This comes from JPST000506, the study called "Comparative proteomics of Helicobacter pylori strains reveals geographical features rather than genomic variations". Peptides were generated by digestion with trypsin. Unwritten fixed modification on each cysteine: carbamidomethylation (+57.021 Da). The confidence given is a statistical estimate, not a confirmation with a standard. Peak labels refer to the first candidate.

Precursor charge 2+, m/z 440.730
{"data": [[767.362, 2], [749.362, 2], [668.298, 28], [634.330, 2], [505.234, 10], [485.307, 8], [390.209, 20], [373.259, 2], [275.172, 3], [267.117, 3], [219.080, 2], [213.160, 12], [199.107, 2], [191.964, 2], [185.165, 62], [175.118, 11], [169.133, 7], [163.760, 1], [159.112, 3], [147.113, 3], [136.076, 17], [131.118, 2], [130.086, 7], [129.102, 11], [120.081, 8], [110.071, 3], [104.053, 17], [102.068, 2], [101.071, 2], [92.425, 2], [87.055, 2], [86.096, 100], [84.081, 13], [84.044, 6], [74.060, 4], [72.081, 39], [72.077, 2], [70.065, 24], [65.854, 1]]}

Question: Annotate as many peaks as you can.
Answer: y1 at 175.118 | y3 at 390.209 | y4 at 505.234 | y5 at 668.298 | y6 at 767.362 | b2 at 213.160 | y6-H2O at 749.362 | a2 at 185.165 | imm V at 72.081 | imm T at 74.060 | imm L/I at 86.096 | imm N at 87.055 | imm Y at 136.076

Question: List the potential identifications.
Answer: LVYDTNR
Est. probability: 0.98
Could also be: none found

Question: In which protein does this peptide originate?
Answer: Outer membrane protein (HPATCC43504_01106, A0AAD1G3Q6, Helicobacter pylori), residues 298 to 304 (shared; other genes: 17).

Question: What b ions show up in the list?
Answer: b2.